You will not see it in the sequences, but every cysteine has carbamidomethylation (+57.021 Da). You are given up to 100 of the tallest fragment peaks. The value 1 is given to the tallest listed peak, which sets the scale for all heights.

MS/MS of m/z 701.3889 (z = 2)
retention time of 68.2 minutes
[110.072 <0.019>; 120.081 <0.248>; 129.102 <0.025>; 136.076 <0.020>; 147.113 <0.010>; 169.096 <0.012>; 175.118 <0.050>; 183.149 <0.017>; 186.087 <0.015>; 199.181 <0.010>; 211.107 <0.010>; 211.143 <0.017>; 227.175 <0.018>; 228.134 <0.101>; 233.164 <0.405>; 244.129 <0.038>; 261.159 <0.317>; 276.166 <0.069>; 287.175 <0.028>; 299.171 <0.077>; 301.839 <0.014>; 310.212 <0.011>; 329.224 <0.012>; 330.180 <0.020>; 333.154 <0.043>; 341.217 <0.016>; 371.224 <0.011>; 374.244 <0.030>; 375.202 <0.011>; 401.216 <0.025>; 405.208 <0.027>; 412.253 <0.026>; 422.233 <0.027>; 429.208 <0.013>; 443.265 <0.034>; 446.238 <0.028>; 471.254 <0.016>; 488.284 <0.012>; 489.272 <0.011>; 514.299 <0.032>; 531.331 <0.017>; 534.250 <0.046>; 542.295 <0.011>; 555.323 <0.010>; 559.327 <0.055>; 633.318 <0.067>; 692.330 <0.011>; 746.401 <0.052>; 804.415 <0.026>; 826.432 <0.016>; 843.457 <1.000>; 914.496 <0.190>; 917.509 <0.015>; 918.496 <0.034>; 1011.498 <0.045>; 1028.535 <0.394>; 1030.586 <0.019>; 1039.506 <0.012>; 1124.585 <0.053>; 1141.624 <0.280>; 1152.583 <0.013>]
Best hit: FLLNAPIVEETR (0.99)
Mods: none | Elemental formula: C64H104N16O19 | Monoisotopic mass: 1400.7664 Da | Mass error: -2.2 ppm | Matched intensity: 87% | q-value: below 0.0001 | Taxon: Sordaria macrospora | Observed mass: 1400.763 Da
Fragment matches: 120.081: Imm-F, 169.096: internal AP, 175.118: y1+, 183.149: internal PI-CO, 186.087: internal NA, 199.181: internal LL-CO, 211.143: internal PI, 227.175: internal LL, 228.134: internal LN, 233.164: a2+, 261.159: b2+, 276.166: y2+, 299.171: internal LNA, 310.212: internal PIV, 341.217: internal LLN, 374.244: b3+, 405.208: y3+, 412.253: internal LLNA, 422.233: y7++, 471.254: b4-NH3+, 488.284: b4+, 531.331: a5+, 534.250: y4+, 542.295: b5-NH3+, 559.327: b5+, 633.318: y5+, 746.401: y6+, 826.432: y7-NH3+, 843.457: y7+, 914.496: y8+, 1011.498: y9-NH3+, 1028.535: y9+, 1124.585: y10-NH3+, 1141.624: y10+

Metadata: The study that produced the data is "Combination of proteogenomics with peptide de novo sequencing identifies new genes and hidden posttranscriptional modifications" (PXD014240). Species of origin: Sordaria macrospora. The protein sample was treated with trypsin for digestion.